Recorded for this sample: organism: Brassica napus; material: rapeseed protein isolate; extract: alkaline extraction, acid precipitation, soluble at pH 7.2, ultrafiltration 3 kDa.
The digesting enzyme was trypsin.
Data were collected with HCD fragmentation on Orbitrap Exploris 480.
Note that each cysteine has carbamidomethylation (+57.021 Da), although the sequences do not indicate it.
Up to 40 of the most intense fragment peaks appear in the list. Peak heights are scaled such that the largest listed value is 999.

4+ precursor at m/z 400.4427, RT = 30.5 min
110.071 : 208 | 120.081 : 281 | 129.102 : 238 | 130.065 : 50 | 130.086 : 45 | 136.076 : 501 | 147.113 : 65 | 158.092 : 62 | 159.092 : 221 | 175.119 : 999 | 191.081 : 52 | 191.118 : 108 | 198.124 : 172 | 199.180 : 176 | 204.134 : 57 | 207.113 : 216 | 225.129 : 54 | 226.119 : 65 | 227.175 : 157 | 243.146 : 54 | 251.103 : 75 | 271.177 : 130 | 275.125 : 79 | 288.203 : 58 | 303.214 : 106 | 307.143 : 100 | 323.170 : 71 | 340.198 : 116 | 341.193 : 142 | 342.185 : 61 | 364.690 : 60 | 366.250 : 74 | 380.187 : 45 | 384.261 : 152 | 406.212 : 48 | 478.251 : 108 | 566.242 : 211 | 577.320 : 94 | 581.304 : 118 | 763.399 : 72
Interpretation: KNPM[Oxidation]ADYWVHHGK
Match probability: 99%
Mods: oxidation on M4
Chemical formula: C72H103N21O19S
Mass error: -2.7 ppm
Cleavages seen: 8 of 12
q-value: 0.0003
Residues the ladder does not order: K1-N2, M4-Y7
Fragment matches: 110.071 immonium H | 129.102 y1-H2O | 130.086 y1-NH3 | 136.076 immonium Y | 147.113 y1 | 159.092 immonium W | 204.134 y2 | 226.119 b2-NH3 | 243.146 b2 | 323.170 b3-NH3 | 340.198 b3 | 341.193 y3 | 478.251 y4 | 577.320 y5 | 763.399 y6